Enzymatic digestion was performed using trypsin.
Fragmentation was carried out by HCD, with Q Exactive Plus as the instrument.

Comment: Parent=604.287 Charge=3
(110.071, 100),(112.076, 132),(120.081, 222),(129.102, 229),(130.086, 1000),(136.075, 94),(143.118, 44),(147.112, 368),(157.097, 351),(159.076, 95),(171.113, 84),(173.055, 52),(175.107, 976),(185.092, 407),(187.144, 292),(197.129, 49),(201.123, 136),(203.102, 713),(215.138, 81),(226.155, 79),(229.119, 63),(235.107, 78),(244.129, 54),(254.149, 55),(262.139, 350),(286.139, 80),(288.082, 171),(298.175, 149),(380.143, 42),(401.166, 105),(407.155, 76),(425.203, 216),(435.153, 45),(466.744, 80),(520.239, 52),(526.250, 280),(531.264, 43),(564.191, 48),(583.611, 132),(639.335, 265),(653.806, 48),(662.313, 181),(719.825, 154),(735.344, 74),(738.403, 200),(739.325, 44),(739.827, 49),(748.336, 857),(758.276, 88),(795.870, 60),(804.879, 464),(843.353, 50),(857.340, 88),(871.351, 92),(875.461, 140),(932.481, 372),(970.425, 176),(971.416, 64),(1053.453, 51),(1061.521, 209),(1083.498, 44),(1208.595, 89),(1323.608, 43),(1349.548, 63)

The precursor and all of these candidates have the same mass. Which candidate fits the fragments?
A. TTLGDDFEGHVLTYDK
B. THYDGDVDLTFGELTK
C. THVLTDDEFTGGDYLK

A, that is, TTLGDDFEGHVLTYDK. Number of matched b and y ions: 18 for A, 1 for B and 1 for C.

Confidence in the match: confident, 99%
What each peak is: 110.071 Imm-H, 120.081 Imm-F, 129.102 y1-18, 130.086 y1-17, 136.075 Imm-Y, 143.118 int LG-28, 147.112 y1, 171.113 int LG, 173.055 int GD, 175.107 a2, 185.092 b2-18, 187.144 int TL-28, 197.129 int TL-18, 203.102 b2, 215.138 int TL, 244.129 y2-18, 262.139 y2, 286.139 int LGD, 288.082 int GDD, 298.175 b3-18, 380.143 int TYD, 401.166 int LGDD, 425.203 y3, 435.153 int GDDF, 466.744 y8^2, 526.250 y4, 531.264 y9^2, 639.335 y5, 662.313 y11^2, 719.825 y12^2, 738.403 y6, 739.325 y13-18^2, 739.827 y13-17^2, 748.336 y13^2, 795.870 y14-18^2, 804.879 y14^2, 875.461 y7, 932.481 y8, 1061.521 y9, 1208.595 y10, 1323.608 y11